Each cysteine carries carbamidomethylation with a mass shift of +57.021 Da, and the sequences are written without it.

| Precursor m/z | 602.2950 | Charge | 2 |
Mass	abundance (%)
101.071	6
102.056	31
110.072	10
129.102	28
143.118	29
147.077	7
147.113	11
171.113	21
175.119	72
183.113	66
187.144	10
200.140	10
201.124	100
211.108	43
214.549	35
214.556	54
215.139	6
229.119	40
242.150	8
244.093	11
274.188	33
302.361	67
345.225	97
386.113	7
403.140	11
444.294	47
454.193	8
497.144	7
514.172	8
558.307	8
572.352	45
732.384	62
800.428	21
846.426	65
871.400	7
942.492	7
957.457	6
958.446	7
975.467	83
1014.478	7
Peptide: EVENCQVAVR, probability 99%
Mods: only the fixed ones
Chemical formula: C48H82N16O18S
Error: +3.4 ppm
Share of listed intensity explained: 68%
Organism: Legionella pneumophila
Measured neutral mass: 1202.575 Da
Order not shown by the fragments: E1-V2
Fragment ions: 175.119: y1, 274.188: y2, 345.225: y3, 444.294: y4, 572.352: y5, 732.384: y6, 846.426: y7, 975.467: y8, 229.119: b2, 957.457: y8-H2O, 958.446: y8-NH3, 211.108: b2-H2O, 454.193: b4-H2O, 102.056: a1, 201.124: a2, 143.118: internal VA-CO, 171.113: internal VA, 244.093: internal EN, 403.140: internal NCQ, 101.071: Imm-Q

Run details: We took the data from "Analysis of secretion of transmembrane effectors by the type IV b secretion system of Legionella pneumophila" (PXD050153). organism=Legionella pneumophila. Peptides were produced with trypsin as the protease. Note that the data were acquired on Q Exactive with HCD fragmentation.